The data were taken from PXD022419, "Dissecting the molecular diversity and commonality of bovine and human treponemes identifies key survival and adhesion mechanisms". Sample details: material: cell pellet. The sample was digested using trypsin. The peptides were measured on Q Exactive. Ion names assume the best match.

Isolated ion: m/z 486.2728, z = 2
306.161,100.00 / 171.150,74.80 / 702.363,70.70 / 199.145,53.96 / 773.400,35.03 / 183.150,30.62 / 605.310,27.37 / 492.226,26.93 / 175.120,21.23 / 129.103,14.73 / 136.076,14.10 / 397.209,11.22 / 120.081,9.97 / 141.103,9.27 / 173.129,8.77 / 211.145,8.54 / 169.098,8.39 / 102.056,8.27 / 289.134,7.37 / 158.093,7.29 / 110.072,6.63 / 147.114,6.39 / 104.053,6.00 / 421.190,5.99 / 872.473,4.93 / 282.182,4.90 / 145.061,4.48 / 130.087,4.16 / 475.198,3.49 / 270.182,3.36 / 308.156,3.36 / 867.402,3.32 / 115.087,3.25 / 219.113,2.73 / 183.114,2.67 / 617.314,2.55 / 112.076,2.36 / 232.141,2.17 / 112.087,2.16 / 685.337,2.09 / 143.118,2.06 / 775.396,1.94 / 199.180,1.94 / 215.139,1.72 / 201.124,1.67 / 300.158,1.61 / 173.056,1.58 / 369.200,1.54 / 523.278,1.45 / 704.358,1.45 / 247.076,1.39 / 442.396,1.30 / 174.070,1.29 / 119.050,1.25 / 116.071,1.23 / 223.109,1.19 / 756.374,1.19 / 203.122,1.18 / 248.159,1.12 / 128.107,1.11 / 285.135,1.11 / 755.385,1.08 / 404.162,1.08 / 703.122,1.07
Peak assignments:
175.120  y1
306.161  y2
421.190  y3
492.226  y4
605.310  y5
702.363  y6
773.400  y7
872.473  y8
199.145  b2
270.182  b3
158.093  y1-NH3
289.134  y2-NH3
404.162  y3-NH3
475.198  y4-NH3
685.337  y6-NH3
755.385  y7-H2O
756.374  y7-NH3
171.150  a2
141.103  internal-AP-CO
169.098  internal-AP
183.150  internal-PI-CO
211.145  internal-PI
247.076  internal-DM
282.182  internal-API
300.158  internal-IAD
397.209  internal-PIAD
104.053  immonium M
112.087  immonium R-NH3
Candidate peptides:
#1 VVAPIADMR - secure, 99%
Modifications: none | Monoisotopic mass: 970.5270 Da | Bonds covered: 8 of 8 | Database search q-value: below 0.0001 | Protein: Metalloprotease TldD/E C-terminal domain-containing protein (FUT82_12650, A0A0B7GWA9) | Order taken from the database: none